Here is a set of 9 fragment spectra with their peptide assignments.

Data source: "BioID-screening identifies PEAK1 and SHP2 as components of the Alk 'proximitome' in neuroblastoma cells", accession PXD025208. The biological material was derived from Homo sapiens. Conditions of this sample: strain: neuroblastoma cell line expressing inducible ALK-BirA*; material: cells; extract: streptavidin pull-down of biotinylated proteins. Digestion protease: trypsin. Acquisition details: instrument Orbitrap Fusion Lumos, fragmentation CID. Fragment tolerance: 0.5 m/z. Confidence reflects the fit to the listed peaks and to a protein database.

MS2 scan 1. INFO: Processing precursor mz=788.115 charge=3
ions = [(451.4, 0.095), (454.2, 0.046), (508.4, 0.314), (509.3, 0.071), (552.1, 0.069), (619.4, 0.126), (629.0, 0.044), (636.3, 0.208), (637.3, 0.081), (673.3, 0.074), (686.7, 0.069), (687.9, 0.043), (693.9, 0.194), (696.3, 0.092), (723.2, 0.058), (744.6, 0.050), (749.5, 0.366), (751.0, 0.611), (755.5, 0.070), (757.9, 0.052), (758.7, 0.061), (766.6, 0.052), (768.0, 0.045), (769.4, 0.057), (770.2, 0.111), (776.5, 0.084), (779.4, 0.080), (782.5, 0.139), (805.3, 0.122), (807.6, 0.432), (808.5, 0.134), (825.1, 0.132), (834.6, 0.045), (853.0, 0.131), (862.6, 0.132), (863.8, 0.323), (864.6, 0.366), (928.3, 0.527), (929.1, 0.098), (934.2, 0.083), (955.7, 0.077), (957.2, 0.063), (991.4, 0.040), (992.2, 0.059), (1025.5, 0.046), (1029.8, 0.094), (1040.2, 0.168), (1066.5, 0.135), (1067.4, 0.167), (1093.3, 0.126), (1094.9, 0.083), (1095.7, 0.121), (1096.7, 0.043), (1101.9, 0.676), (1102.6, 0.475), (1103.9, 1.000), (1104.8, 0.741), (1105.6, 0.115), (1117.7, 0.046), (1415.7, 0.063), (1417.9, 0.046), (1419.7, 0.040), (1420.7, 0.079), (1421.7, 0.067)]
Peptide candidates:
#1 [TMTpro]-C[Methylthio]LEEK[TMTpro]NEILQGK[TMTpro]: 0.99
Theoretical neutral mass: 2361.3218 Da | Taxon: Homo sapiens | Stretches of unproven order: L2-E3, E4-E7
Assigned peaks: [(451.4, "y_1"), (508.4, "y_2"), (636.3, "y_3"), (749.5, "y_4"), (862.6, "y_5"), (454.2, "b_1"), (696.3, "b_3"), (751.0, "b_7^2"), (807.6, "b_8^2"), (863.8, "b_9^2"), (928.3, "b_10^2"), (619.4, "y_3-NH3"), (825.1, "y_9-H2O^2"), (782.5, "precursor-H2O^3"), (509.3, "y_2 iso1"), (637.3, "y_3 iso1")]

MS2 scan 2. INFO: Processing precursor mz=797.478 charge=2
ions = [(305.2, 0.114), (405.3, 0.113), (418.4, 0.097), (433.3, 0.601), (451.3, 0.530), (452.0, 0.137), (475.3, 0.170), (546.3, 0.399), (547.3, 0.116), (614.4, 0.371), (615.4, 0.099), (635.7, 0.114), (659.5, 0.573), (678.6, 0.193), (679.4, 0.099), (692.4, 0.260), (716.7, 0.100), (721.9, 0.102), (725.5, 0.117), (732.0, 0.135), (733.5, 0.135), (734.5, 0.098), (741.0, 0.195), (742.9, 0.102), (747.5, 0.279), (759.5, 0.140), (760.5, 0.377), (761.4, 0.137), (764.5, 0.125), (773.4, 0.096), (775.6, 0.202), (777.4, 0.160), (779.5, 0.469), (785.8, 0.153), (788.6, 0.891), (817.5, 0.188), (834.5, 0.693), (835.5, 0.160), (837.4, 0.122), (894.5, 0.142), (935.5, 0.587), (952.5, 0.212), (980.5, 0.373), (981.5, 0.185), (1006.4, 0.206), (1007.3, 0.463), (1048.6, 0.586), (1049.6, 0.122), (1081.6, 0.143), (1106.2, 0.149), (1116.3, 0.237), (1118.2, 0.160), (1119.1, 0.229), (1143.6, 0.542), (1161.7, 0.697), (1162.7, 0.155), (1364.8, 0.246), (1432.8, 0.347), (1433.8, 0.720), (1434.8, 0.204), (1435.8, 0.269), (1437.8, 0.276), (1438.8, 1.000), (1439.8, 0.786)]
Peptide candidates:
#1 [TMTpro]-QILTGYYK[TMTpro]: 0.99
Theoretical neutral mass: 1592.9423 Da | Taxon: Homo sapiens | Stretches of unproven order: none
Assigned peaks: [(451.3, "y_1"), (614.4, "y_2"), (777.4, "y_3"), (834.5, "y_4"), (935.5, "y_5"), (1048.6, "y_6"), (1161.7, "y_7"), (433.3, "b_1"), (546.3, "b_2"), (659.5, "b_3"), (760.5, "b_4"), (817.5, "b_5"), (980.5, "b_6"), (1143.6, "b_7"), (759.5, "y_3-H2O"), (405.3, "a_1"), (952.5, "a_6"), (788.6, "precursor-H2O^2"), (547.3, "b_2 iso1"), (615.4, "y_2 iso1"), (761.4, "b_4 iso1"), (835.5, "y_4 iso1"), (981.5, "b_6 iso1"), (1049.6, "y_6 iso1"), (1162.7, "y_7 iso1")]

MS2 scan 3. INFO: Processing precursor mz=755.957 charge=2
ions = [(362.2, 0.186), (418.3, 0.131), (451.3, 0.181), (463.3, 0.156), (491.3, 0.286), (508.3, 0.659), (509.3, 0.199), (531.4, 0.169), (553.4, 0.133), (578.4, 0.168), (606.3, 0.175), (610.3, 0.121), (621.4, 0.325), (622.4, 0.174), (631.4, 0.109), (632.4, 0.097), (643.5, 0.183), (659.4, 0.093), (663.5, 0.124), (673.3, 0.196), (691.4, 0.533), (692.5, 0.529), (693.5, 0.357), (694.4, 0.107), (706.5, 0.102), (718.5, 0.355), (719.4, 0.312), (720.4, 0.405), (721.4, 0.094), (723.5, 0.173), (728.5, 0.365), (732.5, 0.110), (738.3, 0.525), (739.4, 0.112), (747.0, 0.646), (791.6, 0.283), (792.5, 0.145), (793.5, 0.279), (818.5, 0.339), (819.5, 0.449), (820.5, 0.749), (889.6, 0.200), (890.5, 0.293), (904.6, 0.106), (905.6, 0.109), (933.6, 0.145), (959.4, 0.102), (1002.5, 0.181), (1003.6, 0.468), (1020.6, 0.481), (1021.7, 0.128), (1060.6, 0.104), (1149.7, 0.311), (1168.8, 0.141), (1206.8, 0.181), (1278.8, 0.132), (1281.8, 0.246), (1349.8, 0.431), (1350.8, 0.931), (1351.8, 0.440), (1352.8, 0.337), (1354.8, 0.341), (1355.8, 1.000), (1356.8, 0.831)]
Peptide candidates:
#1 [TMTpro]-WSIPLGPIPAR: 0.99
Theoretical neutral mass: 1509.8992 Da | Taxon: Homo sapiens | Stretches of unproven order: P7-I8, P9-R11
Assigned peaks: [(553.4, "y_5"), (610.3, "y_6"), (723.5, "y_7"), (362.2, "y_7^2"), (820.5, "y_8"), (933.6, "y_9"), (1020.6, "y_10"), (491.3, "b_1"), (578.4, "b_2"), (691.4, "b_3"), (1168.8, "b_8"), (706.5, "y_7-NH3"), (1002.5, "y_10-H2O"), (673.3, "b_3-H2O"), (463.3, "a_1"), (663.5, "a_3"), (747.0, "precursor-H2O^2"), (1021.7, "y_10 iso1")]

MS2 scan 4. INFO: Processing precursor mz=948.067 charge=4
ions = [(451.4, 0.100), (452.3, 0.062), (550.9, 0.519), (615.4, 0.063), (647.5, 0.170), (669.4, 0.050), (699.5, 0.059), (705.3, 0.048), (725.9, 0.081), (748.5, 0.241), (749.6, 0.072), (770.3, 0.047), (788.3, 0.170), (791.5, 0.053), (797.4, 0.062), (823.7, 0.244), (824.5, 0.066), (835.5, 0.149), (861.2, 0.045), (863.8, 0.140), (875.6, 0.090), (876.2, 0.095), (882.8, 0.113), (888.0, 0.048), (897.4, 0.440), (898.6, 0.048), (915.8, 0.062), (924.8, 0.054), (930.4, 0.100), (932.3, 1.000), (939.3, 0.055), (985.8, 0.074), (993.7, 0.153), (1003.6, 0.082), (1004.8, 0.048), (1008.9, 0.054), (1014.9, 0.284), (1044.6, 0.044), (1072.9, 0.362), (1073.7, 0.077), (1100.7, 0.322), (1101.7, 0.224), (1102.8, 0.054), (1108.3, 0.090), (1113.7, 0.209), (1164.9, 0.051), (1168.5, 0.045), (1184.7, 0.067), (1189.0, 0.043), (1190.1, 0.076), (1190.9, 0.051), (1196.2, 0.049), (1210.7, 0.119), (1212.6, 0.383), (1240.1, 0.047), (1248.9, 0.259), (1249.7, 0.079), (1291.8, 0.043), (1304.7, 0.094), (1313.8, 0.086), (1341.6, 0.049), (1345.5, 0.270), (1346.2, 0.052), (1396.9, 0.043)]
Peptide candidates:
#1 [TMTpro]-M[Oxidation]PLAQK[TMTpro]PALAPK[TMTpro]PTSQTPPASPLSK[TMTpro]: 0.99
Theoretical neutral mass: 3788.2380 Da | Taxon: Homo sapiens | Stretches of unproven order: M1-K6, P7-A8, P11-K12, P13-Q16, P19-A20, P22-S24
Assigned peaks: [(451.4, "y_1"), (748.5, "y_4"), (835.5, "y_5"), (1003.6, "y_7"), (1100.7, "y_8"), (550.9, "y_8^2"), (1072.9, "y_15^2"), (1108.3, "y_16^2"), (1164.9, "y_17^2"), (1248.9, "y_19^2"), (647.5, "b_6^2"), (788.3, "b_9^2"), (823.7, "b_10^2"), (725.9, "b_12^3"), (863.8, "b_16^3"), (1345.5, "b_17^2"), (897.4, "b_17^3"), (1014.9, "b_21^3"), (1184.7, "y_9-NH3"), (1113.7, "y_24^3 or b_24^3"), (749.6, "y_4 iso1"), (1101.7, "y_8 iso1")]

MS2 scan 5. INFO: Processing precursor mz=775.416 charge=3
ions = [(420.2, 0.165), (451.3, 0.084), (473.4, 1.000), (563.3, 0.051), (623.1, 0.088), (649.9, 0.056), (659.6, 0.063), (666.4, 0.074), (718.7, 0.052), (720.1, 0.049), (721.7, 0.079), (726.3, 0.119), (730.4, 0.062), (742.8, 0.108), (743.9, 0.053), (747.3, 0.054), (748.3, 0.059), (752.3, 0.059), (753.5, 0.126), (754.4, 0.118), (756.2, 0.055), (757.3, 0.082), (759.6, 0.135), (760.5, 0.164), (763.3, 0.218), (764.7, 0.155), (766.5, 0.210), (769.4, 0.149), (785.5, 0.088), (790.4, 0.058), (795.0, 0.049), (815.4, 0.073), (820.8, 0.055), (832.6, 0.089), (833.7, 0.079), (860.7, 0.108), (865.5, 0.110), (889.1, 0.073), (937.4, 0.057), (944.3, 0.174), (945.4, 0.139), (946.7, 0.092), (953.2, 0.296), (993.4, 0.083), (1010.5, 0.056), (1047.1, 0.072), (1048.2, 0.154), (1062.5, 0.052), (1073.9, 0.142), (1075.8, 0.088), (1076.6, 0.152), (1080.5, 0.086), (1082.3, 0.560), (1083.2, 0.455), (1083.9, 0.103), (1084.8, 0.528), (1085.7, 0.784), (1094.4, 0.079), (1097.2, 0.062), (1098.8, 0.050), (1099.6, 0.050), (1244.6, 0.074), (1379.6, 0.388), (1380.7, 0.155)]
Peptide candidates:
#1 [TMTpro]-DQSTEQSPSDLPQRK[TMTpro]: 0.99
Theoretical neutral mass: 2323.2265 Da | Taxon: Homo sapiens | Stretches of unproven order: S3-T4, P8-D10, P12-R14
Assigned peaks: [(451.3, "y_1"), (832.6, "y_4"), (473.4, "y_5^2"), (1244.6, "y_8"), (623.1, "y_8^2"), (666.4, "y_9^2"), (730.4, "y_10^2"), (795.0, "y_11^2"), (889.1, "y_13^2"), (953.2, "y_14^2"), (420.2, "b_1"), (865.5, "b_5"), (993.4, "b_6"), (1080.5, "b_7"), (1379.6, "b_10"), (937.4, "b_14^2"), (815.4, "y_4-NH3"), (1062.5, "b_7-H2O"), (769.4, "precursor-H2O^3"), (1380.7, "b_10 iso1")]

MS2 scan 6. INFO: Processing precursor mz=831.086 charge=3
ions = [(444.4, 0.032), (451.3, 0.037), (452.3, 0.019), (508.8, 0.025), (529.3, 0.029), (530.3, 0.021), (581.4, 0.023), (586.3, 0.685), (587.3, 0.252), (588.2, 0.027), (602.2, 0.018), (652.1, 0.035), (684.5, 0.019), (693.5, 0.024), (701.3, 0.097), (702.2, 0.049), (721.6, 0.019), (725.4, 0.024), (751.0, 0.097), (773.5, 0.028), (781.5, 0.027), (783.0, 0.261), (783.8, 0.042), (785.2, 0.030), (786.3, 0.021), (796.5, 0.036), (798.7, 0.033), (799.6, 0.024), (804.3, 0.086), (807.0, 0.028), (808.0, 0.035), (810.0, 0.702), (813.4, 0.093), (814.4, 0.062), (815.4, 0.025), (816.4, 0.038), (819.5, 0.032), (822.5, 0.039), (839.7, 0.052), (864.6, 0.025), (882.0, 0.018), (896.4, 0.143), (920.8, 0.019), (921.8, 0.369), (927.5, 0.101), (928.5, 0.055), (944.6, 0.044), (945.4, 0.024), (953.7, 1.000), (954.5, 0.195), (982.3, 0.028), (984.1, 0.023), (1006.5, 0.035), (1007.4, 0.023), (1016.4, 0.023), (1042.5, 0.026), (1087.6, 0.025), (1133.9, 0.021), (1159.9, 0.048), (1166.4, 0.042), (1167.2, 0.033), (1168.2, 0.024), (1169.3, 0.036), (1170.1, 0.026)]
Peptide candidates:
#1 [TMTpro]-RIPSEEASQM[Oxidation]DLLDGPGAER: 0.99
Theoretical neutral mass: 2490.2345 Da | Taxon: Homo sapiens | Stretches of unproven order: R1-A7, S8-M10, P16-R20
Assigned peaks: [(529.3, "y_5"), (586.3, "y_6"), (701.3, "y_7"), (927.5, "y_9"), (1042.5, "y_10"), (1087.6, "b_7"), (725.4, "b_10^2"), (783.0, "b_11^2"), (896.4, "b_13^2"), (953.7, "b_14^2"), (587.3, "y_6 iso1"), (702.2, "y_7 iso1"), (928.5, "y_9 iso1")]

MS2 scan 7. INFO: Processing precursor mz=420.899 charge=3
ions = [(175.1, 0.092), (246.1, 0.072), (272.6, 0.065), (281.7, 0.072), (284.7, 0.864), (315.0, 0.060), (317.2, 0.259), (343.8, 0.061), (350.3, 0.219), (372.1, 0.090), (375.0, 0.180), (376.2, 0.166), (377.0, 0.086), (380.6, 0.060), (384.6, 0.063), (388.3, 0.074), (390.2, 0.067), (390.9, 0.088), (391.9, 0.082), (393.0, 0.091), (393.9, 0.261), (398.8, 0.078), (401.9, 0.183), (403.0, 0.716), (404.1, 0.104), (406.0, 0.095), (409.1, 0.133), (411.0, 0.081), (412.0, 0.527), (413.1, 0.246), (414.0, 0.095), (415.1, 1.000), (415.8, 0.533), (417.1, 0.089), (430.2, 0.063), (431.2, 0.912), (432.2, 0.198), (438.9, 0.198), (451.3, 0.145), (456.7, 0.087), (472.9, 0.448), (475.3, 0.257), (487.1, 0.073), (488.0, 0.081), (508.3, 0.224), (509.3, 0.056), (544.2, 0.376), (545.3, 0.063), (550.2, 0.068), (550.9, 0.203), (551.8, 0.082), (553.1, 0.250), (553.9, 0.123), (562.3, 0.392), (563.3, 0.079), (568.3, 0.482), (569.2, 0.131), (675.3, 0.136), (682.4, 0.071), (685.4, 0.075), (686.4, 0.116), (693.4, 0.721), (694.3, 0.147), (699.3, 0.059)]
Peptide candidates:
#1 [TMTpro]-AVSMHNAAR: 0.99
Theoretical neutral mass: 1259.6729 Da | Taxon: Homo sapiens | Stretches of unproven order: A1-V2
Assigned peaks: [(175.1, "y_1"), (246.1, "y_2"), (317.2, "y_3"), (431.2, "y_4"), (568.3, "y_5"), (284.7, "y_5^2"), (699.3, "y_6"), (350.3, "y_6^2"), (393.9, "y_7^2"), (475.3, "b_2"), (562.3, "b_3"), (693.4, "b_4"), (415.8, "b_5^2"), (472.9, "b_6^2"), (508.3, "b_7^2"), (544.2, "b_8^2"), (675.3, "b_4-H2O"), (415.1, "precursor-H2O^3"), (432.2, "y_4 iso1"), (563.3, "b_3 iso1"), (569.2, "y_5 iso1"), (694.3, "b_4 iso1")]

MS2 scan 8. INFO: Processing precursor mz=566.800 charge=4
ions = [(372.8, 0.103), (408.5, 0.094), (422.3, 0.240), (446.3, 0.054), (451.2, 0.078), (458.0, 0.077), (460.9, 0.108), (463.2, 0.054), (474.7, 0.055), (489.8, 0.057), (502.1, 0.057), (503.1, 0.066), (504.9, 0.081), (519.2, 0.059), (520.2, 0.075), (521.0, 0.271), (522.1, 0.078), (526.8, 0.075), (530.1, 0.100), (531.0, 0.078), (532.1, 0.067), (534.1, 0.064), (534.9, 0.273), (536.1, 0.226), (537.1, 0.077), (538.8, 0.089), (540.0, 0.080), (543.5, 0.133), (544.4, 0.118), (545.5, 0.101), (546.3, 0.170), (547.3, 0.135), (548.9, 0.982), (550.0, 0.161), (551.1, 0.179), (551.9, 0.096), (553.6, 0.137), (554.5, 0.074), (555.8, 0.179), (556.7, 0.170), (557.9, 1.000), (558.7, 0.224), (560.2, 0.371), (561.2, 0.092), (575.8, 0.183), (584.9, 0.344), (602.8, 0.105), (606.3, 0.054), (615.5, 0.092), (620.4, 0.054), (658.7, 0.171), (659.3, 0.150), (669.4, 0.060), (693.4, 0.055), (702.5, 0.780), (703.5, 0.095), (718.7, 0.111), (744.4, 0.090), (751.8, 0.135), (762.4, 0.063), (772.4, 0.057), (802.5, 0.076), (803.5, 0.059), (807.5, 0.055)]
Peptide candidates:
#1 [TMTpro]-TGTPTVSSNSHSHSEK[TMTpro]: 0.99
Theoretical neutral mass: 2263.1690 Da | Taxon: Homo sapiens | Stretches of unproven order: T1-G2, T3-P4, N9-E15
Assigned peaks: [(451.2, "y_1"), (615.5, "y_8^2"), (702.5, "y_10^2"), (751.8, "y_11^2"), (802.5, "y_12^2"), (463.2, "b_2"), (762.4, "b_5"), (546.3, "b_3-H2O"), (744.4, "b_5-H2O")]

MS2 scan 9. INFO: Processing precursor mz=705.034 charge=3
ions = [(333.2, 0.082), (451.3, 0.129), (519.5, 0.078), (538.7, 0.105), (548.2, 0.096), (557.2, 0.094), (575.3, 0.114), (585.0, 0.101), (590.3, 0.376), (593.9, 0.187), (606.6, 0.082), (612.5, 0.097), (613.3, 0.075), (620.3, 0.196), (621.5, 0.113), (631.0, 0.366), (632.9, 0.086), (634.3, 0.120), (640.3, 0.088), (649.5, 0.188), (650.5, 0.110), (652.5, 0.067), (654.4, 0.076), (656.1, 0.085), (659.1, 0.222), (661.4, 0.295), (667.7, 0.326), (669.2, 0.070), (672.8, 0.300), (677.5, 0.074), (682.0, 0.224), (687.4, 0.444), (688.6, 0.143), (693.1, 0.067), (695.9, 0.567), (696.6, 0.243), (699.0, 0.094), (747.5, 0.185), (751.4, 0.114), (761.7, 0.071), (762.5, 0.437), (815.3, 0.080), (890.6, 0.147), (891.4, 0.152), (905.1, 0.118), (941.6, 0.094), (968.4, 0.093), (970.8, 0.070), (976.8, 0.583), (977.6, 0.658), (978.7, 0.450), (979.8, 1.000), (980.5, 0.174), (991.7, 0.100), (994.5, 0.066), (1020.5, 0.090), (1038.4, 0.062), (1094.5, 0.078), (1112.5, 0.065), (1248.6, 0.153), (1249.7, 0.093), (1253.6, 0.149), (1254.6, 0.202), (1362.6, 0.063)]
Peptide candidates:
#1 [TMTpro]-GEEMPAGK[TMTpro]DQEASR: 0.90
Theoretical neutral mass: 2112.0767 Da | Taxon: Homo sapiens | Stretches of unproven order: P5-D9, Q10-E11, A12-R14
Assigned peaks: [(333.2, "y_3"), (590.3, "y_5"), (1362.6, "y_10"), (682.0, "y_10^2"), (747.5, "y_11^2"), (585.0, "y_13^3"), (620.3, "b_3"), (751.4, "b_4"), (762.5, "b_9^2"), (1248.6, "y_9-NH3"), (695.9, "b_8-H2O^2"), (891.4, "b_11^2 or a_6"), (699.0, "precursor-H2O^3"), (1249.7, "y_9-NH3 iso1")]